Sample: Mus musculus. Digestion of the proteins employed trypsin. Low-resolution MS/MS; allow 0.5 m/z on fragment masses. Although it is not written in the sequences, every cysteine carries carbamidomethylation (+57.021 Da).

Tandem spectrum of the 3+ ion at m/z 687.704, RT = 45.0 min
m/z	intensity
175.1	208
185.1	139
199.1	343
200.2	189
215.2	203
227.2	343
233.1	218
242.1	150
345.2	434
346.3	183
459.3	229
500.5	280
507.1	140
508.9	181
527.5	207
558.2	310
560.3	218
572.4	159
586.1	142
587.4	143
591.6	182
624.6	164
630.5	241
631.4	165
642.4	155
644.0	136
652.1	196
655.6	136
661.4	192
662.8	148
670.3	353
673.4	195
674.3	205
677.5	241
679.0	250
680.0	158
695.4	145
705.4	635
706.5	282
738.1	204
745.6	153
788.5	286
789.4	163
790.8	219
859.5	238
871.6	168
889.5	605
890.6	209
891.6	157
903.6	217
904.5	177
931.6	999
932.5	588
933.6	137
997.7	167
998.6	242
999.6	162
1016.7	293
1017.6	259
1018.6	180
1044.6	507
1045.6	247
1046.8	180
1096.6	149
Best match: RVQSSFPEIKTDITNPTK
Estimated probability: 99%
Other candidates: none
Molecular formula: C90H149N25O30
Theoretical neutral mass: 2060.0902 Da
From protein: Microtubule-associated protein (Map4, A0A0G2JFH2)
Protein's organism: Mus musculus
Residues whose order the peaks leave open: R1-V2, Q3-F6, P16-K18
Assigned peaks: 345.2 is y3; 459.3 is y4; 560.3 is y5; 673.4 is y6; 788.5 is y7; 889.5 is y8; 630.5 is y11++; 679.0 is y12++; 903.6 is y16++; 705.4 is b6; 931.6 is b8; 1044.6 is b9; 677.5 is a6; 706.5 is b6 iso1; 789.4 is y7 iso1; 890.6 is y8 iso1; 932.5 is b8 iso1; 1045.6 is b9 iso1